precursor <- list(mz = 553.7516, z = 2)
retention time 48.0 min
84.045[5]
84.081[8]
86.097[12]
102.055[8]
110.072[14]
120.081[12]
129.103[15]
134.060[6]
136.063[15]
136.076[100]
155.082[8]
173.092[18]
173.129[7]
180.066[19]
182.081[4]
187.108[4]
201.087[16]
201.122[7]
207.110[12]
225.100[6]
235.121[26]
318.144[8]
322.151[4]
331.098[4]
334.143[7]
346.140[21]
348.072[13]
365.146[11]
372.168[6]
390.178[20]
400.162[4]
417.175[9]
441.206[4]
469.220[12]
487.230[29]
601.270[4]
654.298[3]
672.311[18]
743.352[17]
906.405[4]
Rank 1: EAYAANPHSF (prob. 99%)
Modified residues: none; Molecular formula: C50H67N13O16; Theoretical neutral mass: 1105.4829 Da; Error: +5.2 ppm; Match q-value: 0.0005; Species: Homo sapiens; Measured neutral mass: 1105.489 Da; Order taken from the database: E1-A2, H8-F10
Ion assignments: 136.076 = Y immonium, 487.230 = y4, 235.121 = int. PH, 346.140 = b3-H2O, 390.178 = y3, 173.092 = a2, 672.311 = y6, 743.352 = y7, 201.087 = b2, 110.072 = H immonium, 469.220 = y4-H2O, 120.081 = F immonium, 417.175 = b4-H2O, 102.055 = a1, 225.100 = int. HS, 372.168 = y3-H2O, 84.045 = E-H2O immonium, 322.151 = int. PHS, 906.405 = y8, 601.270 = y5, 654.298 = y6-H2O

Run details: This one is from Homo sapiens. Recorded for this sample: extract: MHC class I immunoprecipitated peptides. The spectra come from peptides that were not subjected to protease digestion. Which instrument? orbitrap.